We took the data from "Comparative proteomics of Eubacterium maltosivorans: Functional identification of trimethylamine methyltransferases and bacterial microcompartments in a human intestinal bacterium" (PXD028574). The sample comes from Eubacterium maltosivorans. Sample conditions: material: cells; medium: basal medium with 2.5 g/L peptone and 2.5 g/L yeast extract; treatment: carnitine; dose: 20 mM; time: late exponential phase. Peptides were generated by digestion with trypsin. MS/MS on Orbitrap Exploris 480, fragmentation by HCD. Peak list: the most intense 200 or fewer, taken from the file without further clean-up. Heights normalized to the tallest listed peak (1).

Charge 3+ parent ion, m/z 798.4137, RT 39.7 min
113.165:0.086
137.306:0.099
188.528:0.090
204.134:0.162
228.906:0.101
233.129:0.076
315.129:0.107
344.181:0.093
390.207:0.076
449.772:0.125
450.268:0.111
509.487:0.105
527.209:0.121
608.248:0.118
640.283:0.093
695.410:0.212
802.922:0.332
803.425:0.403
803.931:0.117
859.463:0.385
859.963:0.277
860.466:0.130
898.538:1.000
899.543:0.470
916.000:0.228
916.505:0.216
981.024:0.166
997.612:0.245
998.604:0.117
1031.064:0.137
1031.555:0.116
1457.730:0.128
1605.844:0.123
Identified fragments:
mz,ion
204.134,y2
898.538,y8
449.772,y8^2
997.612,y9
802.922,y14^2
859.463,y15^2
916.000,y16^2
315.129,b4-H2O
344.181,int. TEL
695.410,int. PKENLL
803.425,y14^2 isotope
803.931,y14^2 2nd isotope
859.963,y15^2 isotope
860.466,y15^2 2nd isotope
899.543,y8 isotope
916.505,y16^2 isotope
Candidate: GSSTTELIFEDCIVPKENLLGK
ID confidence: 90%
Mods: none; Elemental formula: C105H173N25O36S; Bonds covered: 6 of 21; Protein: Acyl-CoA dehydrogenase (CPZ25_015210, A0A4P9CAK9); Position in protein: 206-227; Taxon: Eubacterium maltosivorans; Order not fixed by the main ion series: G1-E6, F9-I13, P15-L20, G21-K22